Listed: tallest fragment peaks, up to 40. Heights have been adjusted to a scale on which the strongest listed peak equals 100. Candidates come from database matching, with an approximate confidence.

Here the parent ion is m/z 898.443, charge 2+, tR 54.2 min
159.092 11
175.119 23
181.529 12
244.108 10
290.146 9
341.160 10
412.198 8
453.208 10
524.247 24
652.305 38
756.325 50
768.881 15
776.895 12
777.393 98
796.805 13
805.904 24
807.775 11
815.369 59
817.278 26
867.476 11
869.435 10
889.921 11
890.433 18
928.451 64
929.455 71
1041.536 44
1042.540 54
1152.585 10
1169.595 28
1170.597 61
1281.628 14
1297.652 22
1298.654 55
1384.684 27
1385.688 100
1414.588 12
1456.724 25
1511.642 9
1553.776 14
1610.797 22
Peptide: WGPASQQILYQAYDR
Match confidence: 99%
Not ruled out: none
PTMs: none; Chemical formula: C82H118N22O24; Monoisotopic mass: 1794.8689 Da; Backbone bonds with an ion: 13 of 14; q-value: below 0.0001
Marked peaks: 159.092: immonium W, 175.119: y1, 244.108: b2, 290.146: y2, 341.160: b3, 412.198: b4, 453.208: y3, 524.247: y4, 652.305: y5, 776.895: y13++, 815.369: y6, 889.921: precursor-NH3++, 928.451: y7, 929.455: y7 13C, 1041.536: y8, 1042.540: y8 13C, 1169.595: y9, 1297.652: y10, 1384.684: y11

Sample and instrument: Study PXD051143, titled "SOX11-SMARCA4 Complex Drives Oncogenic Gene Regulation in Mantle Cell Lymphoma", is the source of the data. Organism: Homo sapiens. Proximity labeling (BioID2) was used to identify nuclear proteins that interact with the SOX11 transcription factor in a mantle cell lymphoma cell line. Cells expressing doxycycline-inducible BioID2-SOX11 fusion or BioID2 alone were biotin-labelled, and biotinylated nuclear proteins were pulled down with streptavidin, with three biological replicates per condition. The sample: strain: JVM2; material: nuclear protein extract; genotype: BioID2 only (control); treatment: doxycycline 0.1 ug/mL and biotin 50 uM; time: 24 h; extract: streptavidin pull-down of biotinylated proteins. The proteins were cleaved with trypsin. How were the spectra acquired? On Orbitrap Fusion Lumos, using HCD.